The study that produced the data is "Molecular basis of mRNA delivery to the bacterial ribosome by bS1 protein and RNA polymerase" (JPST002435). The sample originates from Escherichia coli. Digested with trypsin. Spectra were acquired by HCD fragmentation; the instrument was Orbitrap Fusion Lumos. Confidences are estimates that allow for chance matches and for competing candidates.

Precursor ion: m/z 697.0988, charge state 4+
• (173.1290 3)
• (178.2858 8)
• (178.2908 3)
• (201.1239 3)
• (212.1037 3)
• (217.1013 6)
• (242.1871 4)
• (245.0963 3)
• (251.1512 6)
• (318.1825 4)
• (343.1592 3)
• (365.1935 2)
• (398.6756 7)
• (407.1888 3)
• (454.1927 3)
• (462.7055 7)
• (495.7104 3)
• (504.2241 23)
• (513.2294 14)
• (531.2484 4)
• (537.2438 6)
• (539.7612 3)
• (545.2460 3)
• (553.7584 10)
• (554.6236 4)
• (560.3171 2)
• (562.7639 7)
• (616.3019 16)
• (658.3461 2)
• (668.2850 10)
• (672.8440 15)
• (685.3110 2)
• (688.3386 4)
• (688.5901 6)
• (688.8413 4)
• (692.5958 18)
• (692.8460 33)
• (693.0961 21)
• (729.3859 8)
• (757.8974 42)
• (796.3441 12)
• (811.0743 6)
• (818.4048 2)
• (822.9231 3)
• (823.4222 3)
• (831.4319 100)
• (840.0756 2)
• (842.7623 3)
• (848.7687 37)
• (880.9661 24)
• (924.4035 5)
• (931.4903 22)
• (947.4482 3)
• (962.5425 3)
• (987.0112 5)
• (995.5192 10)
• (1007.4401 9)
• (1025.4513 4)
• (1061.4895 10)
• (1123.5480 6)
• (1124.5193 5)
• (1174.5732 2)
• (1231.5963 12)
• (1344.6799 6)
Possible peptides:
- IHNGDMQQTVFGILGINEEEQREK 99%
Share of listed intensity explained: 81%; Protein's organism: Escherichia coli
Interpreted peaks: int TV-CO at 173.13; int TV at 201.12; b2 at 251.15; int FGI at 318.18; b3 at 365.19; b7++ at 398.68; b8-NH3++ at 454.19; b8++ at 462.71; b9-H2O++ at 504.22; b9++ at 513.23; y8++ at 531.25; b5 at 537.24; b10-H2O++ at 553.76; y14+++ at 554.62; y4 at 560.32; b10++ at 562.76; y10++ at 616.30; b6 at 668.29; y11++ at 672.84; precursor-H2O++++ at 692.60; precursor-NH3++++ at 692.85; precursor-NH3++++ isotope at 693.10; y12++ at 729.39; y13++ at 757.90; b7 at 796.34; y6 at 818.40; y14-NH3++ at 822.92; y14-NH3++ isotope at 823.42; y14++ at 831.43; y15++ at 880.97; b8 at 924.40; y16++ at 931.49; y7 at 947.45; y17-NH3++ at 987.01; y17++ at 995.52; b9-H2O at 1007.44; b9 at 1025.45; y8 at 1061.49; b10 at 1124.52; y9 at 1174.57; y10 at 1231.60; y11 at 1344.68